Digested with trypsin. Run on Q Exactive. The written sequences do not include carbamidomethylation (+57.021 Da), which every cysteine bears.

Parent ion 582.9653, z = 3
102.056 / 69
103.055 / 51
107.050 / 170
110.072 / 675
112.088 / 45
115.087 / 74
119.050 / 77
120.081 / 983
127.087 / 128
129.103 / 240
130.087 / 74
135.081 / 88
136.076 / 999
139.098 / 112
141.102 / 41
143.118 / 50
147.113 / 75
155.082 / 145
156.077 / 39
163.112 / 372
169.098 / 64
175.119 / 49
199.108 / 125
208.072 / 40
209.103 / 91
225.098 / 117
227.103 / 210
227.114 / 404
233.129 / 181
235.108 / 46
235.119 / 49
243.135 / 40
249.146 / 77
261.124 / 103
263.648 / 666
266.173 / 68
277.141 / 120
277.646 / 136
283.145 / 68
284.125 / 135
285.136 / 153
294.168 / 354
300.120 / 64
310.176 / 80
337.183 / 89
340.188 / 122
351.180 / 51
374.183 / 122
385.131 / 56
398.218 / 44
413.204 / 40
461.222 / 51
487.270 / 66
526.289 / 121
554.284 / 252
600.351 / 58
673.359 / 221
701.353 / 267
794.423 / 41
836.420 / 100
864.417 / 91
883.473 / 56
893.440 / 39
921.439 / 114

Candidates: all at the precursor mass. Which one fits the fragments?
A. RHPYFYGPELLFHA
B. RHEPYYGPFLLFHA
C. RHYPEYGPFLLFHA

It is A, RHPYFYGPELLFHA.

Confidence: 0.99
Marked peaks:
immonium Y	136.076
immonium F	120.081
immonium H	110.072
y2	227.114
b2	294.168
b5	701.353
b4	554.284
a5	673.359
internal PE	227.103
internal PY-CO	233.129
internal FH	285.136
internal GP	155.082
b4++	277.646
internal GPE	284.125
internal GP-CO	127.087
internal PE-CO	199.108
internal PEL	340.188
y3	374.183
a4	526.289
b2-NH3	277.141
b7	921.439
internal PY	261.124
a6	836.420
y2-H2O	209.103
b6	864.417
immonium E	102.056
a2	266.173
y4	487.270
y5	600.351
y8	883.473
b7++	461.222
b5++	351.180
internal HP	235.119
immonium R-NH3	112.088
internal LFH	398.218
internal EL	243.135
a7	893.440